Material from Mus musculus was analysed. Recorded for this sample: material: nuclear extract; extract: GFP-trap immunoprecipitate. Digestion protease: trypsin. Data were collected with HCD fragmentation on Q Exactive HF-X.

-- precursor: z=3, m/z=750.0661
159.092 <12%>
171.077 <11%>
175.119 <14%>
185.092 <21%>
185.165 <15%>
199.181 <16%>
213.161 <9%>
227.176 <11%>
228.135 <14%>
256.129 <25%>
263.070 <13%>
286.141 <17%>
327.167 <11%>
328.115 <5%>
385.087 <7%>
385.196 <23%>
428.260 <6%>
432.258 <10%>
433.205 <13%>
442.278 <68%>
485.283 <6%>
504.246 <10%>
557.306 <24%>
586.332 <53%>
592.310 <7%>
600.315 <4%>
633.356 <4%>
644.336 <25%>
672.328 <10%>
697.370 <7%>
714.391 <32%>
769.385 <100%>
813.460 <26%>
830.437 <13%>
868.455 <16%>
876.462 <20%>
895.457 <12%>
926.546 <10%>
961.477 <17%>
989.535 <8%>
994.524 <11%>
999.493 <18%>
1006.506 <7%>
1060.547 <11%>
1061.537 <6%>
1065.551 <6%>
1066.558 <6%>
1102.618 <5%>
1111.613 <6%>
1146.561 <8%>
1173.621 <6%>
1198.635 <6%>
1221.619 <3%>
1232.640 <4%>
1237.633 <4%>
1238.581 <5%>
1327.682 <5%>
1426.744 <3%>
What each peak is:
- 175.119: y_1
- 442.278: y_4
- 557.306: y_5
- 672.328: y_6
- 769.385: y_7
- 385.196: y_7²⁺
- 868.455: y_8
- 999.493: y_9
- 1146.561: y_10
- 227.176: b_2
- 989.535: b_9
- 1102.618: b_10
- 199.181: a_2
- 328.115: int(PDD)
- 592.310: int(PFTFV)
Match: LLPFTFVGNLFMVPDDPLGR
Probability correct: 99%
Alternatives: none in contention
Chemical formula: C107H162N24O27S | Bonds covered: 10 of 19 | Protein match: Protein KHNYN (Khnyn, Q80U38) | Position in protein: 556-575 | Protein's organism: Mus musculus | Neutral mass: 2247.176 Da | Stretches of unproven order: P3-N9, P17-G19